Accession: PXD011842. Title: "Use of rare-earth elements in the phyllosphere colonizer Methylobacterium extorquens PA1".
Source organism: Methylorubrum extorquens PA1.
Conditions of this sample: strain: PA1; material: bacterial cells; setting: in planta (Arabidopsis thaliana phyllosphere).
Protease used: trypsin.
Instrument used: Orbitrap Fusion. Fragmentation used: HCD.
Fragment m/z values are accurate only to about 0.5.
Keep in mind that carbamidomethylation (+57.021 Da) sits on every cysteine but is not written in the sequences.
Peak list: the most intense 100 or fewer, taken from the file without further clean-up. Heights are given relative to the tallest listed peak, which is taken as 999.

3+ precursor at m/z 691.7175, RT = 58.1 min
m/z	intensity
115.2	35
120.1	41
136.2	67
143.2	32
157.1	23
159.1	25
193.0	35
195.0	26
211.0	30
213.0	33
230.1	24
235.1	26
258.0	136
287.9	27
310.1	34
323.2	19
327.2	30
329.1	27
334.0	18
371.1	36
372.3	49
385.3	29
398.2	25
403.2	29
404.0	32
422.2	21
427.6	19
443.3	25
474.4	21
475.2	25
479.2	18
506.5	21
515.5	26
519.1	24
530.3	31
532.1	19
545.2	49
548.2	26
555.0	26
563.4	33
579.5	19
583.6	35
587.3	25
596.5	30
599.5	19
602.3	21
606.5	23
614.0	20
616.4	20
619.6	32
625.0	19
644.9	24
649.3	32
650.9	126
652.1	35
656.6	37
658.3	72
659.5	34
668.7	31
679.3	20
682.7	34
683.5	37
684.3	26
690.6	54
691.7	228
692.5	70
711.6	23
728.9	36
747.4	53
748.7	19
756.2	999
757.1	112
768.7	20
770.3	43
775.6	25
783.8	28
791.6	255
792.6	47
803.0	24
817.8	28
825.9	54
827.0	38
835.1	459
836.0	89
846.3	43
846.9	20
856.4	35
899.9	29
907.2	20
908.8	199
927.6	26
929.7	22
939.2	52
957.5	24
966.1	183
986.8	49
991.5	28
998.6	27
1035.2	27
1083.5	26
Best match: AADFSAPIGALRPAGVIGHPR [99%]
Elemental formula: C93H149N29O25
Monoisotopic mass: 2072.1279 Da
Mass error: +1.3 ppm
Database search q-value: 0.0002
Neutral mass: 2072.131 Da
Order not fixed by the main ion series: P7-I8, G9-R21
Peak identities: 756.2 y15++ | 835.1 y17++ | 791.6 y16++ | 908.8 y18++ | 966.1 y19++ | 258.0 b3 | 650.9 y13++ | 120.1 Imm-F | 563.4 b6 | 143.2 b2 | 230.1 a3